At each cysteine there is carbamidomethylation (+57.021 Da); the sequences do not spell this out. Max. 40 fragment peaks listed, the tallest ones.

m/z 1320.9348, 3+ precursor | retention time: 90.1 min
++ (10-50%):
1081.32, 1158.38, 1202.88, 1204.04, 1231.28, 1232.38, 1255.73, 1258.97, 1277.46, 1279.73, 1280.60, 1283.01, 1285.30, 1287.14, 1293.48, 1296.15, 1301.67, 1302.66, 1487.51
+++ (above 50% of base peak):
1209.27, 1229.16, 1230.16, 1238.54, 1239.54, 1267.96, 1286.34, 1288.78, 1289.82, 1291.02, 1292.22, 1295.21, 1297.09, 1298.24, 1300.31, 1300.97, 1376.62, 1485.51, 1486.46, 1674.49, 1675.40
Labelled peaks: y8 = 1081.32, b21^2 = 1202.88, y11 or y25^2 = 1485.51
Call: RSPLTICYPEYTGSNTYEEAAAYIQCQFEDLNR at M+1 [35%]; alternatively RSPLTICYPEYTGSN[+0.9840]TYEEAAAYIQCQFEDLNR [15%]; alternatively ADEDGEGIHPSAPHRNGGGGGGGGSGLHCAGNGGGGGGGPRVVR [10%]
Neutral mass: 3959.783 Da (M+1 peak)

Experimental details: Proteins were digested with trypsin. Peptide fragmentation: CID. Expect fragment mass errors of up to 0.5 m/z.